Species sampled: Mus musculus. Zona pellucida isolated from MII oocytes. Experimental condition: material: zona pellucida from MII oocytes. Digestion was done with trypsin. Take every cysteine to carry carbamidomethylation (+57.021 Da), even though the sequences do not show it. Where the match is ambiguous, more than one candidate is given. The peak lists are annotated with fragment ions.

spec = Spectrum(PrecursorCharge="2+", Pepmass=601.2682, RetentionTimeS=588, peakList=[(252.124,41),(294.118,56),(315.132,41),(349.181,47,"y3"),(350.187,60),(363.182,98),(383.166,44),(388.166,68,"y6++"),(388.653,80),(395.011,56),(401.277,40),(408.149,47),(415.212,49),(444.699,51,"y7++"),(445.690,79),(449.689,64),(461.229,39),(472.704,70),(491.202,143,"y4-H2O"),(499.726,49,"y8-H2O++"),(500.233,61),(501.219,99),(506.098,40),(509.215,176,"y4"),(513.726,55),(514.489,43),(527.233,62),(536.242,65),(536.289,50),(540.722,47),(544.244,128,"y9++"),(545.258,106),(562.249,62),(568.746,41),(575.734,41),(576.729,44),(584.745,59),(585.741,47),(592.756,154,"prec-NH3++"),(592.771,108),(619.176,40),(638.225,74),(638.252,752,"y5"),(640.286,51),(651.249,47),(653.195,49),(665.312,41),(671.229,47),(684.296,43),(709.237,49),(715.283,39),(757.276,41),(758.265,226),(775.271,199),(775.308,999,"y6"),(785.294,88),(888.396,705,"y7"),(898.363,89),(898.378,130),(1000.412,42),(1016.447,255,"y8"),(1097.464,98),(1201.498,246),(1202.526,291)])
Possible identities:
  NAQLHECSSR (99%)
Share of listed intensity explained: 48% | Cleavages seen: 7 of 9 | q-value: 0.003 | Organism: Mus musculus | Observed mass: 1200.522 Da | Peptide ends: one end was not made by the enzyme | Stretches of unproven order: S8-R10